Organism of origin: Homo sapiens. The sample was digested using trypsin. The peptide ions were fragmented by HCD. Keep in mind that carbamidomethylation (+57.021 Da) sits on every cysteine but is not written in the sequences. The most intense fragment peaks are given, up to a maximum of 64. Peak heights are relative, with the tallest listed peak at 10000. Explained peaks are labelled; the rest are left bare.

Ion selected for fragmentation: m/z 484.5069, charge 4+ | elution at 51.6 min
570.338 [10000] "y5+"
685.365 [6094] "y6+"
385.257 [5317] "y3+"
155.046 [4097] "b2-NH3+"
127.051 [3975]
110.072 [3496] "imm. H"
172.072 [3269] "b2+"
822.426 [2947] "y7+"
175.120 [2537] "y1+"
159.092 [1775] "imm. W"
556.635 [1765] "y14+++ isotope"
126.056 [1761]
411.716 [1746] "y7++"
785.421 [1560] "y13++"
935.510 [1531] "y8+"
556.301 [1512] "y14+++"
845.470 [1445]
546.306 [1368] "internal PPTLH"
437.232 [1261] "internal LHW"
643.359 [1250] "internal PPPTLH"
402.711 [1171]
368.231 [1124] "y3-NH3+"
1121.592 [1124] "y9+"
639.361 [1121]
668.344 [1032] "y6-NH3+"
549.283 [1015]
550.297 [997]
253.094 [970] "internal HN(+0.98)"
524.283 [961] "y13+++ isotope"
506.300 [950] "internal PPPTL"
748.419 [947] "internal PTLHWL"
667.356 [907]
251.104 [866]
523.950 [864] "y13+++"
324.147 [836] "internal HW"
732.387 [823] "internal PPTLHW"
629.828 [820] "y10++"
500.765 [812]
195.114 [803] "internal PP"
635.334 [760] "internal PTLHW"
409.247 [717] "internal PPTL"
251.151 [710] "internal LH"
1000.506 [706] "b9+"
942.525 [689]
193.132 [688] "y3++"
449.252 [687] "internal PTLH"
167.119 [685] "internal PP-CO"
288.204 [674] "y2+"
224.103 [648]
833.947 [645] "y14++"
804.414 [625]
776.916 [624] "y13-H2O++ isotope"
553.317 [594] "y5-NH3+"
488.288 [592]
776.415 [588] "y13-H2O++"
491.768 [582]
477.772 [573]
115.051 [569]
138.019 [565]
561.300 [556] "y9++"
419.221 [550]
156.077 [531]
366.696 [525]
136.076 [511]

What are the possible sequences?
GNPPPTLHWLHN(+0.98)GQPLR (almost certain)

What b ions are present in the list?
b2 and b9.

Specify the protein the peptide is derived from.
NT-3 growth factor receptor (NTRK3, Q16288), residues 327 to 343.

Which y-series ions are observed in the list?
y1, y2, y3, y5, y6, y7, y8, y9, y10, y13 and y14.

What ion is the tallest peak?
Identity of m/z 570.338: y5+ - the last 5 residues (GQPLR), charge 1+.